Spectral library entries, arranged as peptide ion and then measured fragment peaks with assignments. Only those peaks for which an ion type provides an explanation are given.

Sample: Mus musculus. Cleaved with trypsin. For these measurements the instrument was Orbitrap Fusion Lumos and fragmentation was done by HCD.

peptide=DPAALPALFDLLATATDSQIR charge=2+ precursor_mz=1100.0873
120.081 11 imm F
175.119 13 y1
213.087 8 b2
240.134 12 PAA internal
282.181 9 ALP internal
284.124 22 b3
355.161 81 b4
440.249 18 a5
468.245 50 b5
503.295 15 y4
544.278 12 PALFD internal
790.407 12 y7
866.466 10 y16^2
891.455 15 y8
962.491 20 y9
1075.571 23 y10
1188.660 17 y11
1303.682 11 y12
1450.759 26 y13
1731.929 100 y16
Assignment confidence: confident